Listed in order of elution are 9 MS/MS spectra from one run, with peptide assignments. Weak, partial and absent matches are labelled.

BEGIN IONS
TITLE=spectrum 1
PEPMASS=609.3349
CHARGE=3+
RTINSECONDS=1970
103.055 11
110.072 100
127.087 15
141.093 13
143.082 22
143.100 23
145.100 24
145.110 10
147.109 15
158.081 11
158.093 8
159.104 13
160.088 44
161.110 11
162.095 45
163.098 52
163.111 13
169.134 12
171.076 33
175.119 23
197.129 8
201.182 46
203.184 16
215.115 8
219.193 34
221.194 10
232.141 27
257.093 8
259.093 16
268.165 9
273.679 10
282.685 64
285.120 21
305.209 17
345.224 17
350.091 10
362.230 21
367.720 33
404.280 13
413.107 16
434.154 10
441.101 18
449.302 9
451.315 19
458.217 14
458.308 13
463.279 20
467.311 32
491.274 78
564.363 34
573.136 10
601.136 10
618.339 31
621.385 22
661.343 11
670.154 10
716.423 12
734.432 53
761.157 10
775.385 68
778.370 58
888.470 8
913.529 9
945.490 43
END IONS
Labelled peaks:
ion	m/z
y1 +K[iTRAQ8plex]	451.32
y2 +P[Oxidation]	564.36
y2(2+)	282.69
y3 +G	621.39
y4 +P[Oxidation]	734.43
y4(2+)	367.72
b1 +[iTRAQ8plex]-G	362.23
b2 +E	491.27
b4 +P[Oxidation]G	661.34
b5 +N	775.39
b6 +I	888.47
b7 +G	945.49
y4-H2O	716.42
a2	463.28
int P[Oxidation]GN	285.12
whole tag	305.21
Candidate sequences:
- [iTRAQ8plex]-GEP[Oxidation]GNIGFP[Oxidation]GP[Oxidation]K[iTRAQ8plex] | 0.75

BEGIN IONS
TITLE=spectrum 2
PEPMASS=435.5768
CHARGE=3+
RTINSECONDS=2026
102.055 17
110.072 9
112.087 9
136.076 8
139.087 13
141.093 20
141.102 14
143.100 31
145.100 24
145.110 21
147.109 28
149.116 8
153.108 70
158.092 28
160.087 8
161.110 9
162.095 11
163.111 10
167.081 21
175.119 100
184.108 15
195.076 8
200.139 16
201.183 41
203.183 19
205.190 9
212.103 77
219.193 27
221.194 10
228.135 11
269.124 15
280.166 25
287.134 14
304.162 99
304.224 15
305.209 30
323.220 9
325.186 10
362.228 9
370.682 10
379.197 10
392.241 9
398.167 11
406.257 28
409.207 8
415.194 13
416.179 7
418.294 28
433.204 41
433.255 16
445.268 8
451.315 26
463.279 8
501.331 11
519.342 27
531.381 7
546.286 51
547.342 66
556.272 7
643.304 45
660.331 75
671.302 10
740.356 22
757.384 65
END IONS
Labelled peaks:
ion	m/z
y1 +R	175.12
y2 +E	304.16
y3 +E	433.20
y4 +I	546.29
y5 +N	660.33
y6 +P	757.38
y6(2+)	379.20
b2 +[iTRAQ8plex]-EL	547.34
y1-NH3	158.09
y2-NH3	287.13
y3-H2O	415.19
y3-NH3	416.18
y5-NH3	643.30
y6-NH3	740.36
y6-NH3(2+)	370.68
a1	406.26
a2	519.34
int PN-CO	184.11
int NI-CO	200.14
int PN	212.10
int NI	228.14
int LPN	325.19
immonium E	102.06
immonium R-NH3	112.09
Candidate sequences:
- [iTRAQ8plex]-ELPNIEER selected as M+1 | 0.99
Residues whose order the peaks leave open: E1-L2

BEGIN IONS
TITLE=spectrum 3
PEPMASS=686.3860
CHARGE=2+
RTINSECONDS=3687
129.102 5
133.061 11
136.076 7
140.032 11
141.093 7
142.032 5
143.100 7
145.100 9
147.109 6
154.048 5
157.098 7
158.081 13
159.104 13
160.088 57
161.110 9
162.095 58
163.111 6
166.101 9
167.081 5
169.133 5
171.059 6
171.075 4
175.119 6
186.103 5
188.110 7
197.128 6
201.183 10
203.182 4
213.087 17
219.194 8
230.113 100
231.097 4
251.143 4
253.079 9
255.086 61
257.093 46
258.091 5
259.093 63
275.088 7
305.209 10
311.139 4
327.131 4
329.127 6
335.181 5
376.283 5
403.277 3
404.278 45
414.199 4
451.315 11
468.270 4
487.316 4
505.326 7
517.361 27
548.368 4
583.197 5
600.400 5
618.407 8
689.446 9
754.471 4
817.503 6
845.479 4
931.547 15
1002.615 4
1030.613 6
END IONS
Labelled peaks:
ion	m/z
y1 +N	133.06
y2 +P	230.11
y4 +PS	414.20
b1 +[iTRAQ8plex]-V	404.28
b2 +I	517.36
b5 +PAC[Carbamidomethyl]	845.48
y2-NH3	213.09
a1	376.28
int PAC[Carbamidomethyl]	329.13
whole tag	305.21
Candidate sequences:
- [iTRAQ8plex]-VIPAC[Carbamidomethyl]LPSPN | 0.98
Precursor error: +2.9 ppm | Termini: one end was not made by the enzyme | Residues whose order the peaks leave open: P3-C5, P7-S8

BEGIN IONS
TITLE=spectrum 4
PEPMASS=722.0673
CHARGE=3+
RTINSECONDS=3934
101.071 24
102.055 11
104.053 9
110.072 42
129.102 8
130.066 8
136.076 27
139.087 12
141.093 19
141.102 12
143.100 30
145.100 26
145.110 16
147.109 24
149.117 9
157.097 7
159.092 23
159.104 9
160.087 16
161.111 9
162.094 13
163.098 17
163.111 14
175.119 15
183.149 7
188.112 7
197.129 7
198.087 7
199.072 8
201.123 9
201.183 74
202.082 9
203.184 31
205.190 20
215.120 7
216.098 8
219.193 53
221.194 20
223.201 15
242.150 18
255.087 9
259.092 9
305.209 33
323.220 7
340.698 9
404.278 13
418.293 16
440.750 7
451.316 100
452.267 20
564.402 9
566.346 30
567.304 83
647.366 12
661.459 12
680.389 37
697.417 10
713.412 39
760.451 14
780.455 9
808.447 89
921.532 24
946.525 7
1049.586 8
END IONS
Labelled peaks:
ion	m/z
y1 +K[iTRAQ8plex]	451.32
y2 +D	566.35
y3 +F	713.41
b2 +[iTRAQ8plex]-FD	567.30
b3 +L	680.39
b4 +Q	808.45
b5 +I	921.53
b6 +Q	1049.59
a4	780.46
immonium Q	101.07
whole tag	305.21
Candidate sequences:
- [iTRAQ8plex]-FDLQIQSSNLFDK[iTRAQ8plex] selected as M+1 | 0.98
Residues whose order the peaks leave open: F1-D2, S7-L10

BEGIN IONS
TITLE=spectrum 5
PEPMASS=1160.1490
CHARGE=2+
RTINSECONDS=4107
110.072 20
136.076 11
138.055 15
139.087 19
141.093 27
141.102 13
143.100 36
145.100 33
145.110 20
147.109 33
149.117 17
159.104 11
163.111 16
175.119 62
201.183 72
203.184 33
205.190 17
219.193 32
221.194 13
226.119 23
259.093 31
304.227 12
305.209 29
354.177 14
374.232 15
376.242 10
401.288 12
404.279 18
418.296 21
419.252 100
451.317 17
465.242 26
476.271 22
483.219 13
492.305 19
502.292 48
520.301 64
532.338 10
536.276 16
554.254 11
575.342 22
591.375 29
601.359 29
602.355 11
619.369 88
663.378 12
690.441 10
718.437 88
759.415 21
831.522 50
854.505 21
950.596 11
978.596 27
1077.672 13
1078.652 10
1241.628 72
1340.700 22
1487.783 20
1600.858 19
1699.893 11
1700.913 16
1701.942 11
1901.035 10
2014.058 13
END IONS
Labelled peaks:
ion	m/z
y1 +R	175.12
y4 +VVE	502.29
y6 +AW	759.42
y10	1241.63
y11 +V	1340.70
y12 +F	1487.78
y13 +L	1600.86
y14 +V	1699.89
b1 +[iTRAQ8plex]-N	419.25
b2 +T	520.30
b3 +V	619.37
b4 +V	718.44
b5 +L	831.52
b6 +F	978.60
b7 +V	1077.67
b3-H2O	601.36
b3-NH3	602.36
a2	492.31
a3	591.38
a4	690.44
a6	950.60
int PQ	226.12
int PQQ	354.18
int PQQE	483.22
int PQQEA	554.25
Candidate sequences:
- [iTRAQ8plex]-NTVVLFVPQQEAWVVER selected as M+1 | 0.99
Residues whose order the peaks leave open: P8-E11, A12-W13, V14-E16

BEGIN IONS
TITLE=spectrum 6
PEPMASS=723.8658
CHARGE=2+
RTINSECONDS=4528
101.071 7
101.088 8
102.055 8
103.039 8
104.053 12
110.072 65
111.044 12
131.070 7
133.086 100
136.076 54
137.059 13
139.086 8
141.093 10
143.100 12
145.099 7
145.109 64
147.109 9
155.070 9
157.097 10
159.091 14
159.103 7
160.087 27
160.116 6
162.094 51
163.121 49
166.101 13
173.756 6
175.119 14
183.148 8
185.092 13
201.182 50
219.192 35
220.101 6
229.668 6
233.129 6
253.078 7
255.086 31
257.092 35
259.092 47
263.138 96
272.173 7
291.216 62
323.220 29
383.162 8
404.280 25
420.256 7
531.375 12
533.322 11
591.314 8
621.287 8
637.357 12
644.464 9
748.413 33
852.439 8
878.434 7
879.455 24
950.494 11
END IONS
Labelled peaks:
ion	m/z
y2 +PF	263.14
b1 +[iTRAQ8plex]-V	404.28
b2 +E	533.32
b4 +TN	748.41
b5 +M	879.46
b6 +A	950.49
immonium E	102.06
immonium M	104.05
Candidate sequences:
- [iTRAQ8plex]-VETNMAFSPF | 0.99
Precursor error: +0.2 ppm | Termini: one end was not made by the enzyme | Residues whose order the peaks leave open: T3-N4, F7-S8, P9-F10

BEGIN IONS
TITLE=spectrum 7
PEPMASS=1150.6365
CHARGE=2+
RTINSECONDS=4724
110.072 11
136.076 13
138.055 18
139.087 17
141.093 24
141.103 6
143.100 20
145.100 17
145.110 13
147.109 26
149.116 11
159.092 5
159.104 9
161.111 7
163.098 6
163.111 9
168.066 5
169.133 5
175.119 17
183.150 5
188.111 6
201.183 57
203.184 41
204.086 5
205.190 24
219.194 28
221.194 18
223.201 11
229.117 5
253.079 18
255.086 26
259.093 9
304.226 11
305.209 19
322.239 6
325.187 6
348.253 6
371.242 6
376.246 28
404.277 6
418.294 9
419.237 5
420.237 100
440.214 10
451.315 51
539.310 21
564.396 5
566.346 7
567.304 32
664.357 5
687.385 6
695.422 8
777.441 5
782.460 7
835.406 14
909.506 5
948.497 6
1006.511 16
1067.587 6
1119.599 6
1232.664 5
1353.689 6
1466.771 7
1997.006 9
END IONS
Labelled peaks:
ion	m/z
y1 +K[iTRAQ8plex]	451.32
y2 +D	566.35
y5 +TEL	909.51
y7 +SA	1067.59
b1 +[iTRAQ8plex]-D	420.24
b2 +F	567.30
b3 +P	664.36
b4 +L	777.44
b6 +ND	1006.51
b7 +L	1119.60
b8 +L	1232.66
a2	539.31
int PLN	325.19
int PLND	440.21
whole tag	305.21
Candidate sequences:
- [iTRAQ8plex]-DFPLNDLLSATELDK[iTRAQ8plex] selected as M+1 | 0.99
Residues whose order the peaks leave open: N5-D6, S9-A10, T11-L13

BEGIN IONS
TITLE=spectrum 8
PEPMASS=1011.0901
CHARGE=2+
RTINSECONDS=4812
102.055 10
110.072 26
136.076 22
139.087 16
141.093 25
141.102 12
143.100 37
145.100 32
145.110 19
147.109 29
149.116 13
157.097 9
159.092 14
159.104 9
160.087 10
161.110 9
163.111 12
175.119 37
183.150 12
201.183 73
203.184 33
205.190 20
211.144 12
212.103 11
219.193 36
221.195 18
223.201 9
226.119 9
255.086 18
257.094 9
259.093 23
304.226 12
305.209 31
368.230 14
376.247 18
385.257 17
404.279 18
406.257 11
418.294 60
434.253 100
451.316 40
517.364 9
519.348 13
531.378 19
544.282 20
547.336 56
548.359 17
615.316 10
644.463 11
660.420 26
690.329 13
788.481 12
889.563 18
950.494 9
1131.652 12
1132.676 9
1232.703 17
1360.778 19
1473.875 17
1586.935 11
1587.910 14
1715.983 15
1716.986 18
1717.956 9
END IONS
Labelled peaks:
ion	m/z
y1 +R	175.12
y3 +PL	385.26
y10	1131.65
y11 +T	1232.70
y12 +Q	1360.78
y14 +LI	1586.94
b1 +[iTRAQ8plex]-E	434.25
b2 +L	547.34
b3 +I	660.42
b4 +Q	788.48
y3-NH3	368.23
b13-NH3	1715.98
a1	406.26
a2	519.35
immonium E	102.06
b13-NH3 M+1	1716.99
Candidate sequences:
- [iTRAQ8plex]-ELIQTSALNFLTPLR selected as M+1 | 0.99
Residues whose order the peaks leave open: S6-T12, P13-L14

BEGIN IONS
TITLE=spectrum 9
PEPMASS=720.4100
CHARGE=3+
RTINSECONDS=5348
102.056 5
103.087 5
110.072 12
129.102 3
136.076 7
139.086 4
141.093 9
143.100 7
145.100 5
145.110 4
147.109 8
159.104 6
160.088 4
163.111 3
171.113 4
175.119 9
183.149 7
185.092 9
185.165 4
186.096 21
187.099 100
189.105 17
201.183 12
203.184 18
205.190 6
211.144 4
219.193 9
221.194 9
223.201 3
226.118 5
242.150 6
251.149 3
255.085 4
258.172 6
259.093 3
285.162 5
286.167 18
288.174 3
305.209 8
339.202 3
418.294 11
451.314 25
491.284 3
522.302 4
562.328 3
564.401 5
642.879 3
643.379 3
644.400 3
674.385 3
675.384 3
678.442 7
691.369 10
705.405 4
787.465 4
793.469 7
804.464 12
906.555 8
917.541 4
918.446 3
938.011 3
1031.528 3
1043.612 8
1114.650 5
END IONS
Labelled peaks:
ion	m/z
y1 +R	175.12
y7	918.45
y8 +L	1031.53
b1 +[iTRAQ8plex]-W	491.28
b2 +A	562.33
b3 +E	691.37
b4 +L	804.46
b5 +L	917.54
immonium E	102.06
Candidate sequences:
- [iTRAQ8plex]-WAELLPLLQQ[Deamidated]C[Carbamidomethyl]QVVR selected as M+1 | 0.15
- [iTRAQ8plex]-WAELLPLLQ[Deamidated]QC[Carbamidomethyl]QVVR selected as M+1 | 0.10
- [iTRAQ8plex]-WAELLPLLQQC[Carbamidomethyl]Q[Deamidated]VVR selected as M+1 | 0.10
- [iTRAQ8plex]-WAELLPLLQQC[Carbamidomethyl]QVVR selected as M+2 | 0.05
The extra dalton could be deamidation or an isotope peak.

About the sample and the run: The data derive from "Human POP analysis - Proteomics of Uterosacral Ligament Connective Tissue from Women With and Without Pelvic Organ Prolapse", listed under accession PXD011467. The sample was prepared from Homo sapiens. Recorded for this sample: material: uterosacral ligament connective tissue. Enzymatic digestion was performed using trypsin. Run on Q Exactive.